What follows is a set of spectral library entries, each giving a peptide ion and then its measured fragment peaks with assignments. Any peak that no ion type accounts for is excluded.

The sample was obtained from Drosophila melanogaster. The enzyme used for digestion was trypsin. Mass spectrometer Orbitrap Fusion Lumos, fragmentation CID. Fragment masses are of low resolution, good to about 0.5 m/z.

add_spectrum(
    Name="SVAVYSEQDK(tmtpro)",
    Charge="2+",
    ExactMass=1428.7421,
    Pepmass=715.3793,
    data=[(258.16, 13, "b3+"), (329.25, 11, "a4+"), (339.21, 14, "b4-H2O+"), (357.21, 18, "b4+"), (451.29, 38, "y1+"), (452.22, 8, "y1+ 13C"), (492.31, 8, "a5+"), (502.28, 26, "b5-H2O+"), (520.29, 21, "b5+"), (537.34, 21, "y6++"), (549.34, 9, "y2-NH3+"), (566.35, 68, "y2+"), (567.31, 9, "y2+ 13C"), (586.84, 38, "y7++"), (589.28, 10, "b6-H2O+"), (607.36, 9, "b6+"), (622.36, 38, "y8++"), (694.39, 56, "y3+"), (706.53, 100, "prec-H2O++"), (823.56, 33, "y4+"), (846.41, 7, "b8-H2O+"), (864.47, 22, "b8+"), (910.56, 98, "y5+"), (911.54, 8, "y5+ 13C"), (979.50, 28, "b9+"), (1073.61, 92, "y6+"), (1074.61, 7, "y6+ 13C")]
)
Assignment confidence: very strong, 99%

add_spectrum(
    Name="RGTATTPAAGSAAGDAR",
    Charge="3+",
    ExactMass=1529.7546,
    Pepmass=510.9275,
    data=[(246.17, 10, "y2+"), (352.76, 4, "y8++"), (361.21, 6, "y3+"), (369.20, 4, "b4-NH3+"), (378.85, 8, "b8++"), (388.28, 3, "y9++"), (414.34, 23, "b9++"), (418.20, 67, "y4+"), (419.20, 9, "y4+ 13C"), (442.89, 16, "b10++"), (477.38, 21, "b11-H2O++"), (486.38, 18, "b11++"), (489.25, 50, "y5+"), (490.36, 13, "y5+ 13C"), (504.97, 54, "prec-H2O+++"), (521.91, 27, "b12++"), (548.41, 14, "b13-H2O++"), (557.44, 100, "b13++"), (560.31, 12, "y6+"), (585.97, 9, "b14++"), (588.35, 10, "b6+"), (634.38, 18, "b15-H2O++"), (647.30, 5, "y7+"), (704.37, 13, "y8+"), (756.37, 5, "b8+")]
)
Assignment confidence: very strong, 99%